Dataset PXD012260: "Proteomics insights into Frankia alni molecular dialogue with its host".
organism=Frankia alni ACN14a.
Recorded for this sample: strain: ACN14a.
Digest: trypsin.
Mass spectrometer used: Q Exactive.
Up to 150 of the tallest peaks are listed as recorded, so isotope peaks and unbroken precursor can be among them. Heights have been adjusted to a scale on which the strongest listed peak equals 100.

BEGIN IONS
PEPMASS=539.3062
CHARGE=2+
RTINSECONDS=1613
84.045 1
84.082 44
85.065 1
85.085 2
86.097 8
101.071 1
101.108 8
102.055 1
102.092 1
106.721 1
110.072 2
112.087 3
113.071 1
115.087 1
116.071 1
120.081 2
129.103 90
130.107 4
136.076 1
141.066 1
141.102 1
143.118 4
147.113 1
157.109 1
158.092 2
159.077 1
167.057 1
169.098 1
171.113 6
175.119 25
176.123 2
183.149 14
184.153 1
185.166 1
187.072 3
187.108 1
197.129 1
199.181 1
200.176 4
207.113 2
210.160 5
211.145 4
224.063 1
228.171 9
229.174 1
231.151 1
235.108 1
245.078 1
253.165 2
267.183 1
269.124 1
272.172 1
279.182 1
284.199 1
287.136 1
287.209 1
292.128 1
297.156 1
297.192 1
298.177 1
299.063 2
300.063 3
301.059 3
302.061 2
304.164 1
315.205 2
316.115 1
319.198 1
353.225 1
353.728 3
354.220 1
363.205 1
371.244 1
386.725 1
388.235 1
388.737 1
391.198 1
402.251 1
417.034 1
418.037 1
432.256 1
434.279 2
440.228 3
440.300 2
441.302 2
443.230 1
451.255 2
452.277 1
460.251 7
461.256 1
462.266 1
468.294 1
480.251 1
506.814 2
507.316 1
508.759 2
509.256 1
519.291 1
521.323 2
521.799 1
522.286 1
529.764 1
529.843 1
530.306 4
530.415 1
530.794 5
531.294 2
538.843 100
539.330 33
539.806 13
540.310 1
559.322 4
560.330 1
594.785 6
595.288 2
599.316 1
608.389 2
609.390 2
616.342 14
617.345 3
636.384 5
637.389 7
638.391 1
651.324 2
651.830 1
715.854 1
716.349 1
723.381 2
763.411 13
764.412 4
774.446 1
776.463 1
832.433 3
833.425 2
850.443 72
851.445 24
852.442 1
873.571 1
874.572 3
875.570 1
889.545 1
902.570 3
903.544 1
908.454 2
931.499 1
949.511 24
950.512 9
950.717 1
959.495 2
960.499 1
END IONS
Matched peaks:
mz,ion
84.045,imm(E-18)
84.082,imm(K-17)
85.085,imm(K-17) isotope
101.108,a1
102.055,imm(E)
112.087,imm(R-17)
120.081,imm(F)
157.109,y1-18
158.092,y1-17
169.098,internal VS-18
175.119,y1
176.123,y1 isotope
187.108,internal VS
200.176,a2
207.113,internal SF-28
210.160,b2-18
211.145,b2-17
228.171,b2
229.174,b2 isotope
235.108,internal SF
287.136,y2-17
287.209,a3
292.128,internal SFG
297.192,b3-18
298.177,b3-17
304.164,y2
315.205,b3
391.198,internal VSFG
443.230,y4-17
460.251,y4
461.256,y4 isotope
519.291,b5
530.306,precursor-18^2
530.794,precursor-17^2
531.294,precursor-17^2 isotope
559.322,y5
560.330,y5 isotope
599.316,y6-17
616.342,y6
617.345,y6 isotope
763.411,y7
764.412,y7 isotope
774.446,b8
832.433,y8-18
850.443,y8
851.445,y8 isotope
852.442,y8 2nd isotope
931.499,y9-18
949.511,y9
950.512,y9 isotope
Peptide: KVSFGVGVER (0.99)
PTMs: none; Monoisotopic mass: 1076.5978 Da; Mass error: +0.0 ppm; Bond coverage: 8 of 9; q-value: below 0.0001; Source protein: Large ribosomal subunit protein bL19 (rplS, Q0RDP5); Observed mass: 1076.598 Da
Apparently also in the isolation window: GLLRPAPPVR (2+, m/z 538.34): b2 171.113, b3 284.199, y3 371.244, b4 440.300, y4 468.294, y5 539.330, b6 608.389, y6 636.384